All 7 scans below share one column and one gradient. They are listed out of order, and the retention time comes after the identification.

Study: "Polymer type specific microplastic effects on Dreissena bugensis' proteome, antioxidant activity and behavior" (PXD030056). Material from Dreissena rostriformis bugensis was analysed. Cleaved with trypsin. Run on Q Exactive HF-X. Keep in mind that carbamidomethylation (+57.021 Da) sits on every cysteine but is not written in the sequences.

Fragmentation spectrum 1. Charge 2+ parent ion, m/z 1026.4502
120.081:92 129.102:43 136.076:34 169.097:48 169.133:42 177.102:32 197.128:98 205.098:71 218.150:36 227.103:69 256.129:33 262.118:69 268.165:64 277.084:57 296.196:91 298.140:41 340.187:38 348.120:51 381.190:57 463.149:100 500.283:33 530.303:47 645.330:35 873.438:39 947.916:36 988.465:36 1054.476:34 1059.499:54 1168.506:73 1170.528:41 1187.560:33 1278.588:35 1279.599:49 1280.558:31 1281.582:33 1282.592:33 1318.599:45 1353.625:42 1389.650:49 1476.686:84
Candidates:
  M[Oxidation]EADIAAM[Oxidation]QADLDDALNGR | 99%
Annotated peaks: b2 at 277.08 | b3 at 348.12 | b4 at 463.15 | y5 at 530.30 | y6 at 645.33 | y8 at 873.44 | y9 at 988.47 | y10 at 1059.50 | y11-NH3 at 1170.53 | y11 at 1187.56
Retention time: 132.1 min

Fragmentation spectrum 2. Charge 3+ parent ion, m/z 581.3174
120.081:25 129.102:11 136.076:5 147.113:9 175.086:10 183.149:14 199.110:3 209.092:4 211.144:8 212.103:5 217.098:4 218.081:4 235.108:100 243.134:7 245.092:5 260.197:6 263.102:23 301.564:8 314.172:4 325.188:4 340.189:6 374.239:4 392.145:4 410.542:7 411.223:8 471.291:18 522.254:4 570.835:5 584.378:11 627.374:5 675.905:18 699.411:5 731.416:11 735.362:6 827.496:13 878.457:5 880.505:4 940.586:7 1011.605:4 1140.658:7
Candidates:
  DFEPLEALKDLPNLK | 99%
Annotated peaks: imm(F) at 120.08 | y1-H2O at 129.10 | y1 at 147.11 | int PL-CO at 183.15 | int PL at 211.14 | int PN at 212.10 | a2 at 235.11 | int LE at 243.13 | b2-H2O at 245.09 | y2 at 260.20 | b2 at 263.10 | int LEA at 314.17 | int LPN at 325.19 | int EPL at 340.19 | y3 at 374.24 | b3 at 392.15 | int PLEA at 411.22 | y4 at 471.29 | y10²⁺ at 570.84 | y5 at 584.38 | y11²⁺ at 627.37 | y12²⁺ at 675.91 | y6 at 699.41 | y13-H2O²⁺ at 731.42 | y7 at 827.50 | y8 at 940.59 | y9 at 1011.61 | y10 at 1140.66
Retention time: 148.7 min

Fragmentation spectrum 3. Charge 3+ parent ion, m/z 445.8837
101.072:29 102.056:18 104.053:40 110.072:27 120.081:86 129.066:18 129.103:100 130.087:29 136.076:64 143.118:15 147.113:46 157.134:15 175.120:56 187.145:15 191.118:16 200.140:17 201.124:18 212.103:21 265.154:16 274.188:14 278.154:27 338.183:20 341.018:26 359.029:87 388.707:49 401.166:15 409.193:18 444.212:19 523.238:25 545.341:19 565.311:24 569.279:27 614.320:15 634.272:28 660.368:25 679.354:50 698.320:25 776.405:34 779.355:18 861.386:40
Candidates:
  AKDEIGAQNMMK | 99%
Annotated peaks: imm(Q) at 101.07 | imm(E) at 102.06 | imm(M) at 104.05 | y1-H2O at 129.10 | y1-NH3 at 130.09 | y1 at 147.11 | b2 at 200.14 | y2 at 278.15 | y3 at 409.19 | b4 at 444.21 | y4 at 523.24 | b6 at 614.32 | y5-NH3 at 634.27 | y7 at 779.36
Retention time: 45.0 min

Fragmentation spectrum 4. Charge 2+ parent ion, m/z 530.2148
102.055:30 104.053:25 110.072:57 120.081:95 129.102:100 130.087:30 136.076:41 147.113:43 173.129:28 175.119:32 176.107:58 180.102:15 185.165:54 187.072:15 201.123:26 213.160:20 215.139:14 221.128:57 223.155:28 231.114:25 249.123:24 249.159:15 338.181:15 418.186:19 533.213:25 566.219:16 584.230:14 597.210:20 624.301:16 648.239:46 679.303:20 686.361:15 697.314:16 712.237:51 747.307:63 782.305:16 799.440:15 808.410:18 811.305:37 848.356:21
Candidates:
  FTVDDM[Oxidation]CR | 99%
Annotated peaks: imm(M) at 104.05 | imm(F) at 120.08 | y1 at 175.12 | a2 at 221.13 | b2-H2O at 231.11 | b2 at 249.12 | y3-CH4SO at 418.19 | y4-CH4SO at 533.21 | y4 at 597.21 | y5-CH4SO at 648.24 | y5 at 712.24 | y6-CH4SO at 747.31 | y6 at 811.31 | y7-CH4SO at 848.36
Retention time: 49.1 min

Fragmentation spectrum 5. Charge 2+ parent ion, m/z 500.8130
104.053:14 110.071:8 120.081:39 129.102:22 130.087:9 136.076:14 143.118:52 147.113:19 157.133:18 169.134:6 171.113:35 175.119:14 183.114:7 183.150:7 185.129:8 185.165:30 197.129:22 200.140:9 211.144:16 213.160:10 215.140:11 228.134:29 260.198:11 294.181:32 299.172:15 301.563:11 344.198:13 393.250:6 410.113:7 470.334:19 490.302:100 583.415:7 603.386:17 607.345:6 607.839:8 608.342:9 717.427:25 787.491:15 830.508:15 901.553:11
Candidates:
  VAINIPVFK | 99%
Annotated peaks: imm(F) at 120.08 | y1-H2O at 129.10 | y1-NH3 at 130.09 | a2 at 143.12 | y1 at 147.11 | int AI-CO at 157.13 | int PV-CO at 169.13 | b2 at 171.11 | int IP-CO at 183.15 | int AI at 185.13 | int PV at 197.13 | int IN-CO at 200.14 | int IP at 211.14 | int IN at 228.13 | y2 at 294.18 | int AIN at 299.17 | int PVF at 344.20 | y3 at 393.25 | y4 at 490.30 | y5 at 603.39 | y6 at 717.43 | y7 at 830.51 | y8 at 901.55
Retention time: 107.0 min

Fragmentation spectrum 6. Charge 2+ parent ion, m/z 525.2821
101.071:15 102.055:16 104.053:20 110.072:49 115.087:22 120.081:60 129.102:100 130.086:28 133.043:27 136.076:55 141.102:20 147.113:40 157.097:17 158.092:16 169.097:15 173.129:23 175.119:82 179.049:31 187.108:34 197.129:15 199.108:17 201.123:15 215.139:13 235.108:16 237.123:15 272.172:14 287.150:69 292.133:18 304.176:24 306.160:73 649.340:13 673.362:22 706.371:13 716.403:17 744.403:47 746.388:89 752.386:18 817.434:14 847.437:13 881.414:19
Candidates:
  FRPTLEMR | 98%
Annotated peaks: imm(E) at 102.06 | imm(M) at 104.05 | imm(F) at 120.08 | y1-NH3 at 158.09 | y1 at 175.12 | int TL-H2O at 197.13 | int PT at 199.11 | int TL at 215.14 | b2-NH3 at 287.15 | b2 at 304.18 | y2 at 306.16 | y5 at 649.34 | b6 at 744.40 | y6 at 746.39
Retention time: 58.6 min

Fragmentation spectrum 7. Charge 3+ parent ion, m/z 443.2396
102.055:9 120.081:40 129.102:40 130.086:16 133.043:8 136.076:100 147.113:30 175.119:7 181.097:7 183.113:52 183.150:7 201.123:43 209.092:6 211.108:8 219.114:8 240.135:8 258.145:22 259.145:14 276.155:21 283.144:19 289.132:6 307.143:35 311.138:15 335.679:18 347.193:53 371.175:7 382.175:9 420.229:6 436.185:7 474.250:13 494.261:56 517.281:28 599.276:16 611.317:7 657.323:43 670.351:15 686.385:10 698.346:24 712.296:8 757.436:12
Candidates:
  SPEREVIPICK | 99%
Annotated peaks: imm(E) at 102.06 | y1-H2O at 129.10 | y1-NH3 at 130.09 | imm(C(cam)) at 133.04 | y1 at 147.11 | y4²⁺ at 259.15 | y2-H2O at 289.13 | y2 at 307.14 | int PIC at 371.18 | y3 at 420.23 | y4 at 517.28 | b5 at 599.28 | int PEREV at 611.32 | a6 at 670.35 | b6 at 698.35
Retention time: 55.2 min